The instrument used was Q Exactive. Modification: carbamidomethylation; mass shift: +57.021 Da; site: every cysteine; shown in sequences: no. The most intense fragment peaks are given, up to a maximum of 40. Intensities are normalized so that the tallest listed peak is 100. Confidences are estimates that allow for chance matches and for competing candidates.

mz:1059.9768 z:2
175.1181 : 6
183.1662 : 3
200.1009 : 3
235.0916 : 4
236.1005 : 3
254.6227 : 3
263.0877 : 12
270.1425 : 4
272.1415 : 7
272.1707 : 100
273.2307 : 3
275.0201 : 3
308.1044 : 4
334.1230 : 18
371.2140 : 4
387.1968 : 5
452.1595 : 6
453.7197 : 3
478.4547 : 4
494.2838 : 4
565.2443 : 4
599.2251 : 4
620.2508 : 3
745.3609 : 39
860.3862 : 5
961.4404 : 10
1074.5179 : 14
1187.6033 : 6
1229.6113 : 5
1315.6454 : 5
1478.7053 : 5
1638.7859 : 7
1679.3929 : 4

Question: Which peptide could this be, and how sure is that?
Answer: MMAFCYQILTDPNFDPR (firm)

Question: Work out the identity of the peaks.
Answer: 175.1181 = y(1); 235.0916 = a(2); 263.0877 = b(2); 272.1707 = y(2); 308.1044 = int(FC); 334.1230 = b(3); 387.1968 = y(3); 452.1595 = int(CYQ); 565.2443 = int(CYQI); 599.2251 = int(FCYQ); 745.3609 = y(6); 860.3862 = y(7); 961.4404 = y(8); 1074.5179 = y(9); 1187.6033 = y(10); 1315.6454 = y(11); 1478.7053 = y(12)